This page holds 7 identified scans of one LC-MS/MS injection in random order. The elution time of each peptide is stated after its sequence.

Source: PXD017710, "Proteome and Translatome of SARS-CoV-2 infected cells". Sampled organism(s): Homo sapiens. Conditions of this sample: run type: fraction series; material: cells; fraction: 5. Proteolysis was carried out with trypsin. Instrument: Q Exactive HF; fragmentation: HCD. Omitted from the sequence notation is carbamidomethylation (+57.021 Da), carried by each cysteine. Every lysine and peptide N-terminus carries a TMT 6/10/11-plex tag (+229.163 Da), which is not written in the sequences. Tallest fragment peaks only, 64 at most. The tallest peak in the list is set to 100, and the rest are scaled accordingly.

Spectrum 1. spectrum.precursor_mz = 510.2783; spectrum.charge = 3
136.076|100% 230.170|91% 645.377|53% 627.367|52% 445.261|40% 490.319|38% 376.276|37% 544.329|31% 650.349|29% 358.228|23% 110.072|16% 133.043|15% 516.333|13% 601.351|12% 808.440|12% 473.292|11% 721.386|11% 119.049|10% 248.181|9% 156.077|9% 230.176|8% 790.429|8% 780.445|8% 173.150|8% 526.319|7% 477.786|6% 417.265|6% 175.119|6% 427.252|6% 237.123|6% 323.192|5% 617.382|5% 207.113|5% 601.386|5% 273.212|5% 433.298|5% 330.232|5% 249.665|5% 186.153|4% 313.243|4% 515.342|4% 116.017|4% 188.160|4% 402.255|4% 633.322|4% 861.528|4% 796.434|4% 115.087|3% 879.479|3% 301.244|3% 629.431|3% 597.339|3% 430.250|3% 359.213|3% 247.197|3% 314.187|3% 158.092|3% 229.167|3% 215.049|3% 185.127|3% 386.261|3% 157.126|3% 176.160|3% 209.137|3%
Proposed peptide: QSVTYACNK
Match confidence: very strong
Fragment ions:
136.076|100% [Y immonium] 230.170|91% [whole tag] 645.377|53% [b4] 627.367|52% [b4-18] 445.261|40% [b2] 490.319|38% [y2] 376.276|37% [y1] 544.329|31% [b3] 650.349|29% [y3] 358.228|23% [b1] 110.072|16% [?] 133.043|15% [C(cam) immonium] 516.333|13% [a3] 601.351|12% [?] 808.440|12% [b5] 473.292|11% [y2-17] 721.386|11% [y4] 119.049|10% [?] 248.181|9% [?] 156.077|9% [?] 230.176|8% [?] 790.429|8% [b5-18] 780.445|8% [a5] 173.150|8% [?] 526.319|7% [b3-18] 477.786|6% [?] 417.265|6% [a2] 175.119|6% [?] 427.252|6% [b2-18] 237.123|6% [?] 323.192|5% [?] 617.382|5% [a4] 207.113|5% [?] 601.386|5% [?] 273.212|5% [?] 433.298|5% [?] 330.232|5% [a1] 249.665|5% [?] 186.153|4% [?] 313.243|4% [?] 515.342|4% [?] 116.017|4% [?] 188.160|4% [?] 402.255|4% [?] 633.322|4% [y3-17] 861.528|4% [?] 796.434|4% [?] 115.087|3% [?] 879.479|3% [b6] 301.244|3% [?] 629.431|3% [?] 597.339|3% [?] 430.250|3% [?] 359.213|3% [?] 247.197|3% [?] 314.187|3% [?] 158.092|3% [?] 229.167|3% [?] 215.049|3% [?] 185.127|3% [?] 386.261|3% [?] 157.126|3% [?] 176.160|3% [?] 209.137|3% [?]
tR = 28.0 min

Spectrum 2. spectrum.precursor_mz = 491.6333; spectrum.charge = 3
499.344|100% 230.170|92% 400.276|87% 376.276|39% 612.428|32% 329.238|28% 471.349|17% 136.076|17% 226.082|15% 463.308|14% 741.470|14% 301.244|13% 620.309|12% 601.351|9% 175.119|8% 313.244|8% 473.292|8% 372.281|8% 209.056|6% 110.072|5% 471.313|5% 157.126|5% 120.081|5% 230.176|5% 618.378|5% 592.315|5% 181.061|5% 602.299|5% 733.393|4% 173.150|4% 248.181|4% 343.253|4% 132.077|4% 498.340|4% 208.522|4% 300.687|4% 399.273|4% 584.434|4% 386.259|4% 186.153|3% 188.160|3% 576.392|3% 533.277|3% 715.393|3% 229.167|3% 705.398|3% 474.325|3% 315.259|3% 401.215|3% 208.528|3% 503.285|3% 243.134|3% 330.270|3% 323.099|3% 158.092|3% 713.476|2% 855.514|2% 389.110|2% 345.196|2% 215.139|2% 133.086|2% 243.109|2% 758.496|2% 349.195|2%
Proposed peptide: VAVLENQNK
Match confidence: very strong
Fragment ions:
499.344|100% [b3] 230.170|92% [whole tag] 400.276|87% [b2] 376.276|39% [y1] 612.428|32% [b4] 329.238|28% [b1] 471.349|17% [a3] 136.076|17% [?] 226.082|15% [?] 463.308|14% [?] 741.470|14% [b5] 301.244|13% [a1] 620.309|12% [?] 601.351|9% [y3-17] 175.119|8% [?] 313.244|8% [?] 473.292|8% [y2-17] 372.281|8% [a2] 209.056|6% [?] 110.072|5% [?] 471.313|5% [?] 157.126|5% [?] 120.081|5% [?] 230.176|5% [?] 618.378|5% [y3] 592.315|5% [?] 181.061|5% [?] 602.299|5% [?] 733.393|4% [?] 173.150|4% [?] 248.181|4% [?] 343.253|4% [?] 132.077|4% [?] 498.340|4% [?] 208.522|4% [?] 300.687|4% [?] 399.273|4% [?] 584.434|4% [a4] 386.259|4% [?] 186.153|3% [?] 188.160|3% [?] 576.392|3% [?] 533.277|3% [?] 715.393|3% [y4-17] 229.167|3% [?] 705.398|3% [?] 474.325|3% [?] 315.259|3% [?] 401.215|3% [?] 208.528|3% [?] 503.285|3% [?] 243.134|3% [int(LE)] 330.270|3% [?] 323.099|3% [?] 158.092|3% [?] 713.476|2% [a5] 855.514|2% [b6] 389.110|2% [?] 345.196|2% [?] 215.139|2% [int(LE-28)] 133.086|2% [?] 243.109|2% [int(NQ)] 758.496|2% [?] 349.195|2% [?]
tR = 51.5 min

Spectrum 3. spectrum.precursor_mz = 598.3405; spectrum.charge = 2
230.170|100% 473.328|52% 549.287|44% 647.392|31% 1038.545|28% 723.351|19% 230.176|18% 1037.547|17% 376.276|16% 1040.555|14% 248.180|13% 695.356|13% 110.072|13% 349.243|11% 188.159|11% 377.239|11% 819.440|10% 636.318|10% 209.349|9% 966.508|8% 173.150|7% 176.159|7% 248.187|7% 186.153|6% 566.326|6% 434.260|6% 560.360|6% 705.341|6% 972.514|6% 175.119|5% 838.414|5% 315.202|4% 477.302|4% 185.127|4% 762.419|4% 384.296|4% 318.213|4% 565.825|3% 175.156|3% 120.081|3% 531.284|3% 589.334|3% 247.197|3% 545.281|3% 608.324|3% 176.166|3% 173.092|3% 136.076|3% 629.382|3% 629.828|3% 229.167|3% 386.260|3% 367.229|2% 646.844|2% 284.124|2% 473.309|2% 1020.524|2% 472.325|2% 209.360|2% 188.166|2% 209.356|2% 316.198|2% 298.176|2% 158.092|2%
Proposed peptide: FGDSSPK
Match confidence: very strong
Fragment ions:
230.170|100% [whole tag] 473.328|52% [y2] 549.287|44% [b3] 647.392|31% [y4] 1038.545|28% [?] 723.351|19% [b5] 230.176|18% [?] 1037.547|17% [?] 376.276|16% [y1] 1040.555|14% [?] 248.180|13% [?] 695.356|13% [a5] 110.072|13% [?] 349.243|11% [a1] 188.159|11% [?] 377.239|11% [b1] 819.440|10% [y6] 636.318|10% [b4] 209.349|9% [?] 966.508|8% [?] 173.150|7% [?] 176.159|7% [?] 248.187|7% [?] 186.153|6% [?] 566.326|6% [?] 434.260|6% [b2] 560.360|6% [y3] 705.341|6% [b5-18] 972.514|6% [?] 175.119|5% [?] 838.414|5% [?] 315.202|4% [?] 477.302|4% [?] 185.127|4% [?] 762.419|4% [y5] 384.296|4% [?] 318.213|4% [?] 565.825|3% [?] 175.156|3% [?] 120.081|3% [F immonium] 531.284|3% [?] 589.334|3% [p-18^2] 247.197|3% [?] 545.281|3% [?] 608.324|3% [a4] 176.166|3% [?] 173.092|3% [?] 136.076|3% [?] 629.382|3% [y4-18] 629.828|3% [?] 229.167|3% [?] 386.260|3% [?] 367.229|2% [?] 646.844|2% [?] 284.124|2% [?] 473.309|2% [?] 1020.524|2% [?] 472.325|2% [?] 209.360|2% [?] 188.166|2% [?] 209.356|2% [?] 316.198|2% [?] 298.176|2% [?] 158.092|2% [?]
tR = 34.0 min

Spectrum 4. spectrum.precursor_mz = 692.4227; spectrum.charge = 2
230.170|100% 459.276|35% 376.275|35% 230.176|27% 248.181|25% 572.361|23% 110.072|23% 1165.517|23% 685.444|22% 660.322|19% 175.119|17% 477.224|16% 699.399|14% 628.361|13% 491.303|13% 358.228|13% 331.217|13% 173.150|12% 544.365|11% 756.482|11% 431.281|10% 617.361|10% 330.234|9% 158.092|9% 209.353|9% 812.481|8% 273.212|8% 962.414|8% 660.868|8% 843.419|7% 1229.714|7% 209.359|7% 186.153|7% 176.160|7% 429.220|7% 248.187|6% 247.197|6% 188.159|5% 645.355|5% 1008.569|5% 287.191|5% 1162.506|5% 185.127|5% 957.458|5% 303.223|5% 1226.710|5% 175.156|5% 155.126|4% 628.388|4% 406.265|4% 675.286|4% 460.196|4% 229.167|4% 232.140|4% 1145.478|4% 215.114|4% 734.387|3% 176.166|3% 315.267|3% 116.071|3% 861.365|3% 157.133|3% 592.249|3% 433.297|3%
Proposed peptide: TQLIAHDK
Match confidence: very strong
Fragment ions:
230.170|100% [whole tag] 459.276|35% [b2] 376.275|35% [y1] 230.176|27% [?] 248.181|25% [?] 572.361|23% [b3] 110.072|23% [H immonium] 1165.517|23% [?] 685.444|22% [b4] 660.322|19% [?] 175.119|17% [?] 477.224|16% [?] 699.399|14% [y4] 628.361|13% [y3] 491.303|13% [y2] 358.228|13% [?] 331.217|13% [b1] 173.150|12% [?] 544.365|11% [a3] 756.482|11% [b5] 431.281|10% [a2] 617.361|10% [?] 330.234|9% [?] 158.092|9% [?] 209.353|9% [?] 812.481|8% [y5] 273.212|8% [?] 962.414|8% [?] 660.868|8% [?] 843.419|7% [?] 1229.714|7% [?] 209.359|7% [?] 186.153|7% [?] 176.160|7% [?] 429.220|7% [?] 248.187|6% [?] 247.197|6% [?] 188.159|5% [?] 645.355|5% [?] 1008.569|5% [b7] 287.191|5% [?] 1162.506|5% [?] 185.127|5% [?] 957.458|5% [?] 303.223|5% [a1] 1226.710|5% [?] 175.156|5% [?] 155.126|4% [?] 628.388|4% [?] 406.265|4% [?] 675.286|4% [?] 460.196|4% [?] 229.167|4% [?] 232.140|4% [?] 1145.478|4% [?] 215.114|4% [?] 734.387|3% [?] 176.166|3% [?] 315.267|3% [?] 116.071|3% [?] 861.365|3% [?] 157.133|3% [?] 592.249|3% [?] 433.297|3% [?]
tR = 30.8 min

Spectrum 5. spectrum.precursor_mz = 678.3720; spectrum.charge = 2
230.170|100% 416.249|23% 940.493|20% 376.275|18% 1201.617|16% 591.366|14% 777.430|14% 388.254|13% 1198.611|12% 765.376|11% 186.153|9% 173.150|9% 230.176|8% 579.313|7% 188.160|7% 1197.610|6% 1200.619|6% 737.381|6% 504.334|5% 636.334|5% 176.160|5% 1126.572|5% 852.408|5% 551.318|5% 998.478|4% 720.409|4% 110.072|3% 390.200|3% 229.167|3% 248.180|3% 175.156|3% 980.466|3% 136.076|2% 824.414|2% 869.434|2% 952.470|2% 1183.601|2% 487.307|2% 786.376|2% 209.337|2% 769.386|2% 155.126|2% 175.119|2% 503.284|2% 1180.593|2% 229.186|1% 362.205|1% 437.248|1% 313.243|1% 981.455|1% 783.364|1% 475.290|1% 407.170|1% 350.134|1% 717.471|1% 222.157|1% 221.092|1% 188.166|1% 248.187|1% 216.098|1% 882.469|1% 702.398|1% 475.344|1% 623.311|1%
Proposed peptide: WYGESQK
Match confidence: very strong
Fragment ions:
230.170|100% [whole tag] 416.249|23% [b1] 940.493|20% [y6] 376.275|18% [y1] 1201.617|16% [?] 591.366|14% [y3] 777.430|14% [y5] 388.254|13% [a1] 1198.611|12% [?] 765.376|11% [b4] 186.153|9% [?] 173.150|9% [?] 230.176|8% [?] 579.313|7% [b2] 188.160|7% [?] 1197.610|6% [?] 1200.619|6% [?] 737.381|6% [a4] 504.334|5% [y2] 636.334|5% [b3] 176.160|5% [?] 1126.572|5% [?] 852.408|5% [b5] 551.318|5% [a2] 998.478|4% [?] 720.409|4% [y4] 110.072|3% [?] 390.200|3% [?] 229.167|3% [?] 248.180|3% [?] 175.156|3% [?] 980.466|3% [b6] 136.076|2% [Y immonium] 824.414|2% [a5] 869.434|2% [?] 952.470|2% [a6] 1183.601|2% [?] 487.307|2% [y2-17] 786.376|2% [?] 209.337|2% [?] 769.386|2% [?] 155.126|2% [?] 175.119|2% [?] 503.284|2% [?] 1180.593|2% [?] 229.186|1% [?] 362.205|1% [?] 437.248|1% [?] 313.243|1% [?] 981.455|1% [?] 783.364|1% [?] 475.290|1% [?] 407.170|1% [?] 350.134|1% [int(YGE)] 717.471|1% [?] 222.157|1% [?] 221.092|1% [?] 188.166|1% [?] 248.187|1% [?] 216.098|1% [?] 882.469|1% [?] 702.398|1% [y4-18] 475.344|1% [?] 623.311|1% [?]
tR = 42.8 min

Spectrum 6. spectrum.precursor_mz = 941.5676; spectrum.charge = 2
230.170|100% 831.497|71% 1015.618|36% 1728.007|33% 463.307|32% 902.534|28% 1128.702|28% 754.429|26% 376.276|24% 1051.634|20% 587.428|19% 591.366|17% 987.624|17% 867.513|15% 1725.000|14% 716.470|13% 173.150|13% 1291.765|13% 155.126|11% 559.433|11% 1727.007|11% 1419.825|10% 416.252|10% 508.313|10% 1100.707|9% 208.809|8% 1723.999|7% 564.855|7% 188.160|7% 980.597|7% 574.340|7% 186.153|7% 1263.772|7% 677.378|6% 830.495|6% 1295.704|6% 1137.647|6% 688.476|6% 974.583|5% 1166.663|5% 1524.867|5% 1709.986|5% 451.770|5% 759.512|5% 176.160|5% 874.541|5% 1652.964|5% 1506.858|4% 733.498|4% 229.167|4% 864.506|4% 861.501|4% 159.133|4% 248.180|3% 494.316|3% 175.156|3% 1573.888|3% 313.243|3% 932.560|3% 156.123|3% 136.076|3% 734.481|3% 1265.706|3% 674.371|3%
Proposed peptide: KEDALLYQSK
Match confidence: very strong
Fragment ions:
230.170|100% [whole tag] 831.497|71% [b3] 1015.618|36% [b5] 1728.007|33% [?] 463.307|32% [y2] 902.534|28% [b4] 1128.702|28% [b6] 754.429|26% [y4] 376.276|24% [y1] 1051.634|20% [y7] 587.428|19% [b1] 591.366|17% [y3] 987.624|17% [a5] 867.513|15% [y5] 1725.000|14% [?] 716.470|13% [b2] 173.150|13% [?] 1291.765|13% [b7] 155.126|11% [?] 559.433|11% [a1] 1727.007|11% [?] 1419.825|10% [b8] 416.252|10% [?] 508.313|10% [b5^2] 1100.707|9% [a6] 208.809|8% [?] 1723.999|7% [?] 564.855|7% [b6^2] 188.160|7% [?] 980.597|7% [y6] 574.340|7% [y3-17] 186.153|7% [?] 1263.772|7% [a7] 677.378|6% [?] 830.495|6% [?] 1295.704|6% [y9] 1137.647|6% [?] 688.476|6% [a2] 974.583|5% [?] 1166.663|5% [y8] 1524.867|5% [?] 1709.986|5% [?] 451.770|5% [?] 759.512|5% [?] 176.160|5% [?] 874.541|5% [a4] 1652.964|5% [?] 1506.858|4% [b9] 733.498|4% [?] 229.167|4% [?] 864.506|4% [?] 861.501|4% [?] 159.133|4% [?] 248.180|3% [?] 494.316|3% [?] 175.156|3% [?] 1573.888|3% [?] 313.243|3% [?] 932.560|3% [p-18^2] 156.123|3% [?] 136.076|3% [Y immonium] 734.481|3% [?] 1265.706|3% [?] 674.371|3% [?]
tR = 55.0 min

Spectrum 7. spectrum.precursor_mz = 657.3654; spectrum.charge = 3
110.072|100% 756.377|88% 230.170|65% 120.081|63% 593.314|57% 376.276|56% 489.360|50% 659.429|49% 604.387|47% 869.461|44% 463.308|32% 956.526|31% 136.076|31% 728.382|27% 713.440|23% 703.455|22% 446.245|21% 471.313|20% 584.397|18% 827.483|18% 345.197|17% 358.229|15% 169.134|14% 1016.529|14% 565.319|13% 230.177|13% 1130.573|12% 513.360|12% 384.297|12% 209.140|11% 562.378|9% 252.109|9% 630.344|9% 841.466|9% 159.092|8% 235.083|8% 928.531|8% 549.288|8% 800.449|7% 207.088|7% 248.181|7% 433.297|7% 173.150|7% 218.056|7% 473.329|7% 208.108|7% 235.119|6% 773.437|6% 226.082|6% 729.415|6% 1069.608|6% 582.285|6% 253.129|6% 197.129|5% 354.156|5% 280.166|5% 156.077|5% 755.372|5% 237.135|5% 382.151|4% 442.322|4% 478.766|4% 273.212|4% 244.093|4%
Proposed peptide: DTFYIFNHVDIK
Match confidence: very strong
Fragment ions:
110.072|100% [H immonium] 756.377|88% [b4] 230.170|65% [whole tag] 120.081|63% [F immonium] 593.314|57% [b3] 376.276|56% [y1] 489.360|50% [y2] 659.429|49% [?] 604.387|47% [y3] 869.461|44% [b5] 463.308|32% [?] 956.526|31% [?] 136.076|31% [Y immonium] 728.382|27% [a4] 713.440|23% [?] 703.455|22% [y4] 446.245|21% [b2] 471.313|20% [?] 584.397|18% [?] 827.483|18% [?] 345.197|17% [b1] 358.229|15% [?] 169.134|14% [?] 1016.529|14% [b6] 565.319|13% [a3] 230.177|13% [?] 1130.573|12% [b7] 513.360|12% [?] 384.297|12% [?] 209.140|11% [int(HV-28)] 562.378|9% [?] 252.109|9% [int(NH)] 630.344|9% [?] 841.466|9% [a5] 159.092|8% [?] 235.083|8% [?] 928.531|8% [?] 549.288|8% [?] 800.449|7% [?] 207.088|7% [?] 248.181|7% [?] 433.297|7% [?] 173.150|7% [?] 218.056|7% [?] 473.329|7% [?] 208.108|7% [?] 235.119|6% [?] 773.437|6% [?] 226.082|6% [?] 729.415|6% [?] 1069.608|6% [?] 582.285|6% [?] 253.129|6% [?] 197.129|5% [?] 354.156|5% [?] 280.166|5% [?] 156.077|5% [?] 755.372|5% [?] 237.135|5% [int(HV)] 382.151|4% [?] 442.322|4% [?] 478.766|4% [?] 273.212|4% [?] 244.093|4% [?]
Further peaks fit a co-eluting peptide: QILENELQIPVSK/3 at m/z 657.06, with 463.308 [y2]; 471.313 [b2]; 562.378 [y3]; 584.397 [b3]; 659.429 [y4]; 713.440 [b4]; 827.483 [b5]; 956.526 [b6]; 1069.608 [b7]
tR = 105.3 min